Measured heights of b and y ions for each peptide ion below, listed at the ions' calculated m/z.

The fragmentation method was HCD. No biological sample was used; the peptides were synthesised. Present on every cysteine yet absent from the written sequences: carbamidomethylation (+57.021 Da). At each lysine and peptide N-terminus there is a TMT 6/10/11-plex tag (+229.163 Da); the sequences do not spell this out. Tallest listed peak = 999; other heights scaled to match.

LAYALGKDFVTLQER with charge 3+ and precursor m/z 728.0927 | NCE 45
175.119	979	y1
304.162	150	y2
343.254	999	b1
414.291	989	b2
432.220	130	y3
545.304	180	y4
577.355	769	b3
588.381	80	b7++
645.895	759	b8++
648.392	709	b4
711.401	70	y10++
719.429	270	b9++
745.420	110	y6
761.476	210	b5
767.943	30	y11++
768.963	90	b10++
803.462	70	y12++
818.497	100	b6
819.487	80	b11++
884.993	20	y13++
892.489	759	y7
920.512	40	y14++
1007.516	150	y8
1421.795	60	y10

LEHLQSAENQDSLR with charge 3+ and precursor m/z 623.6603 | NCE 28
175.119	100	y1
288.203	30	y2
305.182	559	b3++
343.254	20	b1
361.724	320	b4++
366.685	10	y6++
375.235	220	y3
425.753	999	b5++
466.725	10	y8++
469.269	330	b6++
472.297	210	b2
490.262	110	y4
504.787	110	b7++
510.241	10	y9++
569.309	200	b8++
574.271	60	y10++
609.356	849	b3
618.321	769	y5
626.330	80	b9++
630.813	60	y11++
690.359	40	b10++
699.342	10	y12++
722.440	310	b4
732.363	250	y6
747.873	60	b11++
791.389	20	b12++
850.498	40	b5
861.406	230	y7
932.443	200	y8
1019.475	480	y9
1147.534	160	y10
1260.618	20	y11

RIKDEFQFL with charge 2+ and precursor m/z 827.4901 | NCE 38
132.102	20	y1
279.170	70	y2
386.271	100	b1
486.324	999	b4++
499.355	30	b2
550.845	300	b5++
624.379	230	b6++
688.409	639	b7++
761.943	160	b8++
971.640	70	b4
1100.683	50	b5
1247.751	30	b6
1268.709	20	y8
1375.810	30	b7

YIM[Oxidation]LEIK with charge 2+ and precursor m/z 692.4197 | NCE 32
366.247	70	y4++
376.276	649	y1
393.234	999	b1
489.360	539	y2
506.318	709	b2
618.402	360	y3
653.353	210	b3
731.486	310	y4
766.437	140	b4
878.522	200	y5
895.480	210	b5
991.606	200	y6
1008.564	90	b6

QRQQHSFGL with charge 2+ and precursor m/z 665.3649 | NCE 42
132.102	66	y1
189.123	223	y2
358.229	329	b1
385.727	447	b4++
423.224	250	y4
454.257	999	b5++
497.773	762	b6++
514.330	394	b2
560.283	197	y5
571.307	184	b7++
599.818	210	b8++
642.388	394	b3
770.447	434	b4
907.506	131	b5
972.501	66	y8

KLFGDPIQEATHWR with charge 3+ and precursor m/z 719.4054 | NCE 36
175.119	90	y1
294.218	50	b1++
350.760	80	b2++
361.198	30	y2
424.294	60	b3++
452.805	40	b4++
498.257	20	y3
510.318	999	b5++
558.845	90	b6++
569.294	20	y9++
587.428	40	b1
599.305	30	y4
615.387	90	b7++
670.342	80	y5
679.416	40	b8++
743.937	40	b9++
779.456	40	b10++
799.385	70	y6
829.980	30	b11++
927.443	140	y7
991.549	30	b13++
1019.629	100	b5
1040.527	30	y8
1137.580	430	y9
1252.607	20	y10
1456.697	20	y12

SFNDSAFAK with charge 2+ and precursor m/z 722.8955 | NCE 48
317.202	999	b1
376.276	490	y1
447.313	310	y2
464.271	210	b2
578.314	200	b3
594.381	160	y3
665.418	40	y4
693.341	859	b4
780.373	290	b5
851.410	130	b6
998.478	30	b7

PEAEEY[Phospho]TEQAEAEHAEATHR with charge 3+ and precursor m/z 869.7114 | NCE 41
175.119	659	y1
312.178	140	y2
411.204	210	y7++
456.266	519	b2
484.263	370	y4
527.303	450	b3
613.305	330	y5
656.345	609	b4
684.342	599	y6
785.388	999	b5
821.401	490	y7
950.444	150	y8
1021.481	270	y9
1028.417	350	b6
1150.524	170	y10
1221.561	140	y11
1258.508	140	b8